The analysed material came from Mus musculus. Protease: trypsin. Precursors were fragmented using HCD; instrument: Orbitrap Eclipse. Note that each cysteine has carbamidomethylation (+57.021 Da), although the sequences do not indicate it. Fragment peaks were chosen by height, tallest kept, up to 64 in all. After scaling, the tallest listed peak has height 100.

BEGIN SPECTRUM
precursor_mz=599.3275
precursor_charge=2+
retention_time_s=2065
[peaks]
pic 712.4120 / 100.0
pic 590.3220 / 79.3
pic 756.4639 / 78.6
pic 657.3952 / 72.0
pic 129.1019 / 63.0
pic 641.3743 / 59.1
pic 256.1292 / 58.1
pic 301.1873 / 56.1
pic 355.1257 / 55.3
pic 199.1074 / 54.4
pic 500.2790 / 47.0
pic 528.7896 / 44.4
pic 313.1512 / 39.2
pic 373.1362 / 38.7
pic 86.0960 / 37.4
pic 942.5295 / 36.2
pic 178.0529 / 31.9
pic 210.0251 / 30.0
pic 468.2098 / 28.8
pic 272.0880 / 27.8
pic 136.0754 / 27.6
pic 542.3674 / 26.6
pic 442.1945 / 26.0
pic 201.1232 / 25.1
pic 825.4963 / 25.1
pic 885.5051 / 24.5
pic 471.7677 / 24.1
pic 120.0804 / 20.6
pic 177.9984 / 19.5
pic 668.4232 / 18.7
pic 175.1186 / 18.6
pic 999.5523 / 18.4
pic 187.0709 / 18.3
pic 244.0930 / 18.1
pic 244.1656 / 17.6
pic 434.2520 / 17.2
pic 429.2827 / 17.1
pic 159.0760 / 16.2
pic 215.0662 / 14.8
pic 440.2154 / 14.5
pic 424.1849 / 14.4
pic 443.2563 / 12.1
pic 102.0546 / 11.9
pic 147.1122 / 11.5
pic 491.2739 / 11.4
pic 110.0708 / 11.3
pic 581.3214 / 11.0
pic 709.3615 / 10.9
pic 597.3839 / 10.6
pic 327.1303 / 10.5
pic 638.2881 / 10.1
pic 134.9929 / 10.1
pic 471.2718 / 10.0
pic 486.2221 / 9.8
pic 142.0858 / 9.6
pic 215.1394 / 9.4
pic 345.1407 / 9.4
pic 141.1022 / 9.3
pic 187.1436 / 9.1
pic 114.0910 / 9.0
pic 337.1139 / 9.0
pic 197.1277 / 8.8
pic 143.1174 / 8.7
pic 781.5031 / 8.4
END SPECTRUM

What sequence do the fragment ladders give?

Charge 2+ and m/z 599.3275 put the neutral mass of the precursor at 1196.640 Da.

Reading the y ions from the C-terminus, with water plus a proton (19.018) as the start:
y1 147.1122: +128.0944 = K
y2 244.1656: +97.0534 = P
y3 301.1873: +57.0217 = G
y4 429.2827: +128.0954 = K
y5 542.3674: +113.0847 = L/I
y6 657.3952: +115.0278 = D
y7 756.4639: +99.0687 = V
y8 885.5051: +129.0412 = E
y9 942.5295: +57.0244 = G
y10 999.5523: +57.0228 = G
Delta (MH+ - last y): 198.10 = possibly P + T (order not shown)

b ladder from the N-terminus, baseline proton = 1.007:
b1 142.0858: +141.0785 = L/I with the terminal +27.99
b2 199.1074: +57.0216 = G
b3 256.1292: +57.0218 = G
b4 313.1512: +57.0220 = G
b5 442.1945: +129.0433 = E

Peptide match (fo)-LGGGEVDLKGPK; calc. mass 1196.640 Da. These steps cannot tell L from I.

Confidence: 0.90
Assigned peaks: {"86.10": "imm L/I", "102.05": "imm E", "114.09": "a1", "129.10": "y1-H2O", "142.09": "b1", "147.11": "y1", "159.08": "int(GE-CO)", "187.07": "int(GE)", "199.11": "b2", "244.09": "int(GGE)", "244.17": "y2", "256.13": "b3", "301.19": "y3", "313.15": "b4", "424.18": "b5-H2O", "429.28": "y4", "434.25": "y8-H2O²⁺", "442.19": "b5", "443.26": "y8²⁺", "471.77": "y9²⁺", "491.27": "y10-H2O²⁺", "500.28": "y10²⁺", "528.79": "y11²⁺", "542.37": "y5", "590.32": "prec-H2O²⁺", "657.40": "y6", "756.46": "y7", "885.51": "y8", "942.53": "y9", "999.55": "y10"}